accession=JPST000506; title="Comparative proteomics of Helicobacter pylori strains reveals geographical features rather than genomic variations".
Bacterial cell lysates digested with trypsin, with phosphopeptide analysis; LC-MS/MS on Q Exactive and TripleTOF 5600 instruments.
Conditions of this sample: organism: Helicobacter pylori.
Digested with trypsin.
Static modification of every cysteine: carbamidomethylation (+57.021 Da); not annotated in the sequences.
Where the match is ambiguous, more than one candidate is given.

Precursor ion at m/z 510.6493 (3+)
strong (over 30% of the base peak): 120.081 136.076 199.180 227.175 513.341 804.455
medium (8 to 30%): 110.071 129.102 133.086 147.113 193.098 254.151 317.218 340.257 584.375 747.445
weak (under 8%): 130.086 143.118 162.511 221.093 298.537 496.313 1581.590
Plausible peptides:
* LLLLSSVGYAPVGLK - 99%
Formula: C73H124N16O19
Mass error: +2.1 ppm
Explained intensity: 83%
Bonds covered: 8 of 14
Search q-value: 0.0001
Protein: DNA-directed RNA polymerase subunit alpha (rpoA, P56001)
Residues: 46-60
Taxon: Helicobacter pylori
Observed mass: 1528.926 Da
Stretches of unproven order: L4-V7, P11-V12, G13-L14
Marked peaks: 147.113 -> y1 +K; 317.218 -> y3 +GL; 513.341 -> y5 +PV; 584.375 -> y6 +A; 747.445 -> y7 +Y; 804.455 -> y8 +G; 227.175 -> b2 +LL; 340.257 -> b3 +L; 129.102 -> y1-18; 130.086 -> y1-17; 496.313 -> y5-17; 199.180 -> a2; 193.098 -> int(GY-28); 221.093 -> int(GY); 254.151 -> int(PVG); 136.076 -> immonium Y